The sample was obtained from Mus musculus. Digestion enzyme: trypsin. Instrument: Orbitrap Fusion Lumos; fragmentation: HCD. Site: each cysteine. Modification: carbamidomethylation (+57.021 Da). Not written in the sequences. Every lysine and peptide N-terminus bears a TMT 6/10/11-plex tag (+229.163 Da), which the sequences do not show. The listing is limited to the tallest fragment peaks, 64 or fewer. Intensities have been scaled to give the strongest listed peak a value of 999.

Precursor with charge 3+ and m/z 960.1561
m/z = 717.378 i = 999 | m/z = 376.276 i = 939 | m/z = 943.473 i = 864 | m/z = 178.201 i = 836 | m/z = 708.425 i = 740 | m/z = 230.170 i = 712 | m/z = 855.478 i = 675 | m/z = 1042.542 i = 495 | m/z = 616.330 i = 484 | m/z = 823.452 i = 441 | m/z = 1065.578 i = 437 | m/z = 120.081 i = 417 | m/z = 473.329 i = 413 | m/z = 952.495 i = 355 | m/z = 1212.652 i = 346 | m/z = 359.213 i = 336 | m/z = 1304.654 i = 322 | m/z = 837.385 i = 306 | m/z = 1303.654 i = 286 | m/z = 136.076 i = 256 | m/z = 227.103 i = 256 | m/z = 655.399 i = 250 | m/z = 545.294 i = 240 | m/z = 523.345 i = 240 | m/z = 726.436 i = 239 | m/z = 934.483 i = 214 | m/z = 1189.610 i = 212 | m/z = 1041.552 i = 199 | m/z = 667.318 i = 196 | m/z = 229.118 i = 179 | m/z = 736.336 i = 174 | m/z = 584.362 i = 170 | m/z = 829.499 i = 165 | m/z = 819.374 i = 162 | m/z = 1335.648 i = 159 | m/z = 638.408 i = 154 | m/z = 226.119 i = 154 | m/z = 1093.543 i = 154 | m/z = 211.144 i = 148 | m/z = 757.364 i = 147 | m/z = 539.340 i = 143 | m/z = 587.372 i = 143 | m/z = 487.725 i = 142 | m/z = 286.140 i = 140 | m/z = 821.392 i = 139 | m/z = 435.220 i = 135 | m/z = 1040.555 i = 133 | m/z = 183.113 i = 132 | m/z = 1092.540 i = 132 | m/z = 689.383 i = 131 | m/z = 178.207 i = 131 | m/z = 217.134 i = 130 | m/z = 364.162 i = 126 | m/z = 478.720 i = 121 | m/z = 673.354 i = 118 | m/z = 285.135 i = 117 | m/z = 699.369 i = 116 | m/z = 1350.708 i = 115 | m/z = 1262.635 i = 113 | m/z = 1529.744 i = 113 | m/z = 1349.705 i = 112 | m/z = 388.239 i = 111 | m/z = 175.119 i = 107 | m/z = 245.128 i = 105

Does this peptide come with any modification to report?
Yes, this peptide has deamidation on N16.

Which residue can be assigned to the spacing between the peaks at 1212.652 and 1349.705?
The match is histidine (H): gap 137.053, residue mass 137.059.

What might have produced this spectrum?
EWATPEVFNPEHFLEN[Deamidated]GQFK (almost certain)

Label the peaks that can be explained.
717.378 b4, 376.276 y1, 943.473 b6, 708.425 y4, 230.170 cleaved tag, 1042.542 b7, 616.330 b3, 823.452 y5, 1065.578 y7, 120.081 F immonium, 952.495 y6, 1212.652 y8, 359.213 b1, 1304.654 b9 isotope, 1303.654 b9, 227.103 internal-PE, 545.294 b2, 523.345 y2, 934.483 y6-H2O, 1189.610 b8, 229.118 internal-EV, 689.383 a4, 364.162 internal-PEH, 285.135 internal-HF, 699.369 b4-H2O, 1350.708 y9 isotope, 1529.744 b11, 1349.705 y9

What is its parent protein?
Cytochrome P450 2J5 (Cyp2j5, O54749), residues 413 to 432.

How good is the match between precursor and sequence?
+3.0 ppm, based on a calculated m/z of 960.1533.

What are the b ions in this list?
b1, b2, b3, b4, b6, b7, b8, b9 and b11.